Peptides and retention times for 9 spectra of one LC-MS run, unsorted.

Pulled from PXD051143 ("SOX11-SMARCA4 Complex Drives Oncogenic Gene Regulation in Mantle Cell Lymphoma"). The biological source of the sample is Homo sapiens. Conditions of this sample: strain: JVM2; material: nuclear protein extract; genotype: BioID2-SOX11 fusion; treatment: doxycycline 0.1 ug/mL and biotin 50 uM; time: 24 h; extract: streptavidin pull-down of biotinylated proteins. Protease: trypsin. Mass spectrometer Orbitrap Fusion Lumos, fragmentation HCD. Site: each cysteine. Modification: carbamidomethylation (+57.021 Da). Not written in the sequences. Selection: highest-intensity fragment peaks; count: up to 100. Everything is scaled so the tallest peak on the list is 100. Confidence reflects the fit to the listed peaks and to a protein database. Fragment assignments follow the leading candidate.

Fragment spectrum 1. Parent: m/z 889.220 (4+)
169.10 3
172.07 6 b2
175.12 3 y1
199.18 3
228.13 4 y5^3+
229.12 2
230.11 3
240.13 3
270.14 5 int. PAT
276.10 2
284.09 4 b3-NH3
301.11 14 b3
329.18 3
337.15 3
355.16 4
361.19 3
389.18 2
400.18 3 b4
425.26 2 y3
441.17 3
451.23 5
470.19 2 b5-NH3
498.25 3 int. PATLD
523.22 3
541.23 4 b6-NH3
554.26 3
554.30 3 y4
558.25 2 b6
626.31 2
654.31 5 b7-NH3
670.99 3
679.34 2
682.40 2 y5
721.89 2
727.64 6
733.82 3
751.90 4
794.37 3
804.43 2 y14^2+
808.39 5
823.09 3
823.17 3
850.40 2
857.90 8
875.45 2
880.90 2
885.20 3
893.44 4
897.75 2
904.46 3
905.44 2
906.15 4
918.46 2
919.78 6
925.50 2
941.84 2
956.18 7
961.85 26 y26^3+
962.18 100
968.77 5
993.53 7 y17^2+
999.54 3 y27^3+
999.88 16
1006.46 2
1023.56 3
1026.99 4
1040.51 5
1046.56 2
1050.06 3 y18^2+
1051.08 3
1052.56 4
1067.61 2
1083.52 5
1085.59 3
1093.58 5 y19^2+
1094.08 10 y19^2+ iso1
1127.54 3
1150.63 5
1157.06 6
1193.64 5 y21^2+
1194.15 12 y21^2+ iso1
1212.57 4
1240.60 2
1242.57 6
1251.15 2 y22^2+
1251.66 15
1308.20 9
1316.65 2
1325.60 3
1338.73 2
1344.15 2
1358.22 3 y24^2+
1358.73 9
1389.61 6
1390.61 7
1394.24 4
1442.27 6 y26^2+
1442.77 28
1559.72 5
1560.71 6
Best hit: GNEVSALPATLDSLSIHQLAAQGELDQLKEHLR
P(correct): 99%
Also possible: nothing close
Elution time: 76.5 minutes

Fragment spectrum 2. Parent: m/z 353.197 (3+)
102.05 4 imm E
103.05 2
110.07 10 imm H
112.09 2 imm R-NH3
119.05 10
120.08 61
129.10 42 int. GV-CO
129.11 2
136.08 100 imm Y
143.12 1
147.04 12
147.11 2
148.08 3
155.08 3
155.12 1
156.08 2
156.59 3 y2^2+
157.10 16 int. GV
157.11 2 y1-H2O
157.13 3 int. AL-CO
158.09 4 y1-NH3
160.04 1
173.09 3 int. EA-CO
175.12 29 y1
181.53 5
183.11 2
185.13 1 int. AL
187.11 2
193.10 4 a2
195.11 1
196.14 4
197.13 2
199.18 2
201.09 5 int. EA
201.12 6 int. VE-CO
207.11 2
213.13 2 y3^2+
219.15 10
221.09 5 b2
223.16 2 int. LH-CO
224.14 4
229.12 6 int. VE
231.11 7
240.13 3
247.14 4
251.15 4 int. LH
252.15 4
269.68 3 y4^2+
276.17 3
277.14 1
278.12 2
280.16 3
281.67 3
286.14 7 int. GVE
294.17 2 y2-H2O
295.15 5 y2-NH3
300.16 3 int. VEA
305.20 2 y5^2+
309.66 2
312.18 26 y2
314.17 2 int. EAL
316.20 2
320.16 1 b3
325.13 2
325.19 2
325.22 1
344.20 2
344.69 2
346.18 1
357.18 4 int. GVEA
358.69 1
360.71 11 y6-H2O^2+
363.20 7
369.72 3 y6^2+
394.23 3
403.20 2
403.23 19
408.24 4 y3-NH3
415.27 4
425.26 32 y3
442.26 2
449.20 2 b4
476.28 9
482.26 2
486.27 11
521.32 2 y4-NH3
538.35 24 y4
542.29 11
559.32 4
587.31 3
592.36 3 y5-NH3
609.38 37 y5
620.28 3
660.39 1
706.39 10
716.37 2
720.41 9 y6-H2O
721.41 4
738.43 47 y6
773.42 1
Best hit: YGVEALLHR
P(correct): 99%
Also possible: nothing close
Elution time: 39.2 minutes

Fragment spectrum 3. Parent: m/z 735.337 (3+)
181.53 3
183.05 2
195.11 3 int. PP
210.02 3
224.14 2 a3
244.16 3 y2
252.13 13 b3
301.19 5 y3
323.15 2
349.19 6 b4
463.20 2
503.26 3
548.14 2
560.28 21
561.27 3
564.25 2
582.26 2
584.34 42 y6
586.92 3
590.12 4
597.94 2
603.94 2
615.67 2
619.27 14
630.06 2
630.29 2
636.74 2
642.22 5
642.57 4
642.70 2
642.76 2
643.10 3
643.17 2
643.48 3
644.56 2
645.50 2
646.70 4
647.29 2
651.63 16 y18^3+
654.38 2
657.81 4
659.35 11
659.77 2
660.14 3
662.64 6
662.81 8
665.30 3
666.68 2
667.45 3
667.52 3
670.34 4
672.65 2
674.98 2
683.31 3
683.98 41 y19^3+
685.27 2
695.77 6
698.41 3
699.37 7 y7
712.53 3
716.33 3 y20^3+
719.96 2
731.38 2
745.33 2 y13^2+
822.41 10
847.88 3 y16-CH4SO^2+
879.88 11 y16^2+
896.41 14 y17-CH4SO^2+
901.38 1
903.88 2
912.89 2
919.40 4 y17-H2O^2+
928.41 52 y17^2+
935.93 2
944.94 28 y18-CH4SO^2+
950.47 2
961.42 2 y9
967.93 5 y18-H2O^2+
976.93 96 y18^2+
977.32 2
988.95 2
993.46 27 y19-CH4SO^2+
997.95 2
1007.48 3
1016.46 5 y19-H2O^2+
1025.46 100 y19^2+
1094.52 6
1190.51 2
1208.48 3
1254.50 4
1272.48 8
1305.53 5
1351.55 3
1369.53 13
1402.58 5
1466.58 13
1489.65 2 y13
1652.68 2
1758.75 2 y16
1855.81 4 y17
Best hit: GPPPPPGDENREM(ox)DDPSVGPK
P(correct): 99%
Also possible: nothing close
Elution time: 14.9 minutes

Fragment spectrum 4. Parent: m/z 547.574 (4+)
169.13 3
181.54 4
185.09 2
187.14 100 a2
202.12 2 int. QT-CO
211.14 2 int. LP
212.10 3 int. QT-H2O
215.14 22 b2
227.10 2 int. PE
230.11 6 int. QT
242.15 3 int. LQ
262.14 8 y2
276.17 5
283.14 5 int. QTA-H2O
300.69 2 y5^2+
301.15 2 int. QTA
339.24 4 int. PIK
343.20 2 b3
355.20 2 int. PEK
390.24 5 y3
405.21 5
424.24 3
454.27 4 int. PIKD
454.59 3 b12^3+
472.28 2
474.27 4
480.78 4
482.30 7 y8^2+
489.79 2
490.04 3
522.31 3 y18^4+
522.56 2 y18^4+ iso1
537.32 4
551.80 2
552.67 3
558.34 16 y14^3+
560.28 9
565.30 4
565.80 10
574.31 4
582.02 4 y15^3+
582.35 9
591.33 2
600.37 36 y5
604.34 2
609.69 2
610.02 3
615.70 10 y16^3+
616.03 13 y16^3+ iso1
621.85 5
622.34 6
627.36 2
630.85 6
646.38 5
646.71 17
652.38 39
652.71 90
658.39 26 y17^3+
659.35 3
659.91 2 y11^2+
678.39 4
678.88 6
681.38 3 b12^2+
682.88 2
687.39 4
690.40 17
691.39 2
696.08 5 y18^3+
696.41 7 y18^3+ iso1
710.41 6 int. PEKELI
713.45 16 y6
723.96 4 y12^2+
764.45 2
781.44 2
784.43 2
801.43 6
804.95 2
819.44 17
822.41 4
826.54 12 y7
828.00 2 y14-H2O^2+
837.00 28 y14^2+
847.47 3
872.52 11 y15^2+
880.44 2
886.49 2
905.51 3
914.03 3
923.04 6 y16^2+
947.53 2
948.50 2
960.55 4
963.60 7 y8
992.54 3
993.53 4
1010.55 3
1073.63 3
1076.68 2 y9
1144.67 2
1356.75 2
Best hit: TLQTAPEKELIHLLPIKDK
P(correct): 99%
Also possible: nothing close
Elution time: 53.2 minutes

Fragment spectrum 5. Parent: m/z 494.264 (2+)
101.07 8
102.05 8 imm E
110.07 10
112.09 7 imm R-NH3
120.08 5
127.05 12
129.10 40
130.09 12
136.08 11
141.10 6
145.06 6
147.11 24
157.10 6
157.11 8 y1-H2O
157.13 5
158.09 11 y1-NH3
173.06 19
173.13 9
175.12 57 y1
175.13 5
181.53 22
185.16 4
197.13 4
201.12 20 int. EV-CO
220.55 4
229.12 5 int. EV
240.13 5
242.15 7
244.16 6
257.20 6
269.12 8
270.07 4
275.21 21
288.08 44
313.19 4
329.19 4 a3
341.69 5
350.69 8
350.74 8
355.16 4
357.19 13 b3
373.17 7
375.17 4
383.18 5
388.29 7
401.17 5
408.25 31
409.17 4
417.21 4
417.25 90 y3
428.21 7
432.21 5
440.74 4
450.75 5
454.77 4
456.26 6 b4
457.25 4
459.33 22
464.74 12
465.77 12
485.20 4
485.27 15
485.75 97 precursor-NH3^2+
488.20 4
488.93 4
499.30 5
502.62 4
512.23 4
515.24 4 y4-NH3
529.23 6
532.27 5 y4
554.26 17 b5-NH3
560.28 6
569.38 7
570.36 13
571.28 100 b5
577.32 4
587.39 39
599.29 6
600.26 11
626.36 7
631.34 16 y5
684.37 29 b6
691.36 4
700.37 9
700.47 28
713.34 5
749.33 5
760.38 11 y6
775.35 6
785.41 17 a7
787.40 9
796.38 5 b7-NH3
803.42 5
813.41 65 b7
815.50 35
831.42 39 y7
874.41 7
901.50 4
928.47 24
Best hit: RAEVDLER
P(correct): 99%
Also possible: nothing close
Probably co-isolated: GDDLQAIKK, 2+, precursor 494.28. Ions: y1 147.11, b2 173.06, y2 275.21, b3 288.08, y3 388.29, b4 401.17, y4 459.33, b5 529.23, y5 587.39, b6 600.26, y6 700.47, y7 815.50
Elution time: 10.6 minutes

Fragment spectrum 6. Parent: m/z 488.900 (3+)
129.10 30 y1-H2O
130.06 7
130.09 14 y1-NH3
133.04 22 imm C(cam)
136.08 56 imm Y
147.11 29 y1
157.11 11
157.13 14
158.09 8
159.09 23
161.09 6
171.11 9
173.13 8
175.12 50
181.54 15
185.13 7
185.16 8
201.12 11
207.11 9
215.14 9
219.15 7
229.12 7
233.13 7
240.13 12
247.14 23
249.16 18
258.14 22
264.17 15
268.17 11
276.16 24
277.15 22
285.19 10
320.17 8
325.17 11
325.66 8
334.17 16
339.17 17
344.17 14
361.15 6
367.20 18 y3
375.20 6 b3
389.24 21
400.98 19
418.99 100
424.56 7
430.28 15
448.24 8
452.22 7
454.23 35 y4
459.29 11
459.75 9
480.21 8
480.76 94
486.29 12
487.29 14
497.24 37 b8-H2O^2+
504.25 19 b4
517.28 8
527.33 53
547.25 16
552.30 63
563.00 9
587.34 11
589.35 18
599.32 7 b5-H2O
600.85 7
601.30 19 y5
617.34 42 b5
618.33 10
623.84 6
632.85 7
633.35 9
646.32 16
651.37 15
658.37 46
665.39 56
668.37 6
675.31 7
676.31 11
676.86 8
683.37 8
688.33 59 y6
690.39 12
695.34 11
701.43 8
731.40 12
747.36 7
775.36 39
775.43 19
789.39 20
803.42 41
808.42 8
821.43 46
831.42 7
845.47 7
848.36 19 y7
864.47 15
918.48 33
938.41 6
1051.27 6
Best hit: M(ox)KVELCSFSGYK
P(correct): 99%
Also possible: nothing close
Elution time: 31.8 minutes

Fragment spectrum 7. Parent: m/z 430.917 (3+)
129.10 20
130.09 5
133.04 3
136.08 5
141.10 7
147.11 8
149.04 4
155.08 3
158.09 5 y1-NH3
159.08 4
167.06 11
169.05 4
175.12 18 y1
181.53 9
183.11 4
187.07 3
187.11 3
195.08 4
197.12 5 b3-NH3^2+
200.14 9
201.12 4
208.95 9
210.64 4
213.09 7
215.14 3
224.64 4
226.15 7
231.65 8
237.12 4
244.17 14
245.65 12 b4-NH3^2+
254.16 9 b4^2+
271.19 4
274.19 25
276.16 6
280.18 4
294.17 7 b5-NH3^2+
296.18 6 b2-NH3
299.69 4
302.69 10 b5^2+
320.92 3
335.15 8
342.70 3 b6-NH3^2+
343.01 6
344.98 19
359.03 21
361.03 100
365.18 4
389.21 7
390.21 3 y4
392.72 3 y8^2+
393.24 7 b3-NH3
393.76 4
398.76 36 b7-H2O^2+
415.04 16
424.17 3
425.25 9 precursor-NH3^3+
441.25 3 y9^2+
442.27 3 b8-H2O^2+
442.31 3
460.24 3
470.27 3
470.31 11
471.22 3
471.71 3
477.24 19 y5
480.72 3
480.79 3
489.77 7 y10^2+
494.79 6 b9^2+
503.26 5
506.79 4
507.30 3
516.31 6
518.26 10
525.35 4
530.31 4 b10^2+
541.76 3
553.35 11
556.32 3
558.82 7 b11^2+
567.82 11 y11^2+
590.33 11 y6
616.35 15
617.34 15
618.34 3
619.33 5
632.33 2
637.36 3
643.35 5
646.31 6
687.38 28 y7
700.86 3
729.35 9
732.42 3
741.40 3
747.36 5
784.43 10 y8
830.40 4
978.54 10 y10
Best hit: RRPPPPLSSAGR
P(correct): 99%
Also possible: nothing close
Elution time: 7.0 minutes

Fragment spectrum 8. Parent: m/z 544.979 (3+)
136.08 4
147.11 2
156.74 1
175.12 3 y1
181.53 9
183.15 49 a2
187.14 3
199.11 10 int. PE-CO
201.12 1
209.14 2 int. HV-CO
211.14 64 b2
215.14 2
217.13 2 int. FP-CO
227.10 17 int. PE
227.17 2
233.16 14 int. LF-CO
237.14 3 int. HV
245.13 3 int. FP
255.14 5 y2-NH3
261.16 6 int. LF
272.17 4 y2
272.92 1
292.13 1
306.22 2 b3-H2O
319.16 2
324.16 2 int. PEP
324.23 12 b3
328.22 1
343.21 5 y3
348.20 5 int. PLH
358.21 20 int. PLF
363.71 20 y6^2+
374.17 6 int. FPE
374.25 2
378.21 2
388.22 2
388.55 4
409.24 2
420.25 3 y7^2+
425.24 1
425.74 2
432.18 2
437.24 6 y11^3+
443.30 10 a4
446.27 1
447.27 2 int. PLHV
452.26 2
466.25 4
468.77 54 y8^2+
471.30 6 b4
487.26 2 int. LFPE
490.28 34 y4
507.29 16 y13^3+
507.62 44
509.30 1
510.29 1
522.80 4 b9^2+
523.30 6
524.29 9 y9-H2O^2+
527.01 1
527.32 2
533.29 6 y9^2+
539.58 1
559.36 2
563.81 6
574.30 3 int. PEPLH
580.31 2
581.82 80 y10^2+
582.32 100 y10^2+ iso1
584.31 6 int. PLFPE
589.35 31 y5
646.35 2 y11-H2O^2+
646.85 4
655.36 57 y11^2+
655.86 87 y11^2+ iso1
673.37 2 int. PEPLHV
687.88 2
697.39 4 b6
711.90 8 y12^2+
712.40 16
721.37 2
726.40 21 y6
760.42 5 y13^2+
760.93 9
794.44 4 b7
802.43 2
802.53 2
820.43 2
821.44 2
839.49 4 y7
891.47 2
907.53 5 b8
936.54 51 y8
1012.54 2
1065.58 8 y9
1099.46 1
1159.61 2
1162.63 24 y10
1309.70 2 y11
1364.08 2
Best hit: LPLFPEPLHVFAPR
P(correct): 99%
Also possible: nothing close
Elution time: 72.7 minutes

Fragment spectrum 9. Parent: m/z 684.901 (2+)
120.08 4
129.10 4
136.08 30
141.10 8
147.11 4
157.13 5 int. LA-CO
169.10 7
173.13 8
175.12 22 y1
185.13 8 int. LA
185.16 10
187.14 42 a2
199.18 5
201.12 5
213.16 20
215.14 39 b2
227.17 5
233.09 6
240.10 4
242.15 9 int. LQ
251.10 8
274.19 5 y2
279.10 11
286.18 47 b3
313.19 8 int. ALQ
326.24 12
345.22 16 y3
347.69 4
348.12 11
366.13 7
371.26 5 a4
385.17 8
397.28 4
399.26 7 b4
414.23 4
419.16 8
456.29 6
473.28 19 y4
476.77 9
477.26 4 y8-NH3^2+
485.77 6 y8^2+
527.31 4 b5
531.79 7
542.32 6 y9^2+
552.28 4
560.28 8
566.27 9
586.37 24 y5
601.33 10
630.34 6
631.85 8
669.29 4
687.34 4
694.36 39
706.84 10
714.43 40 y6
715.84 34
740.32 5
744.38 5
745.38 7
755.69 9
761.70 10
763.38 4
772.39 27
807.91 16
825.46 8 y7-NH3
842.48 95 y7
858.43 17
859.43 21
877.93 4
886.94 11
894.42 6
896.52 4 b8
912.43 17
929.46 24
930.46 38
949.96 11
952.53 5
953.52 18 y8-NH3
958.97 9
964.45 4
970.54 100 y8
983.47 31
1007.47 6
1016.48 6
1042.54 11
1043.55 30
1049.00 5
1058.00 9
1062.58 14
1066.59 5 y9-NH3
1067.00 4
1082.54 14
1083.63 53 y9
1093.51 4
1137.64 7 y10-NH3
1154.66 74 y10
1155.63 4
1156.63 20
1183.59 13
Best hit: TLALQQQLQAVR
P(correct): 99%
Also possible: nothing close
Elution time: 44.7 minutes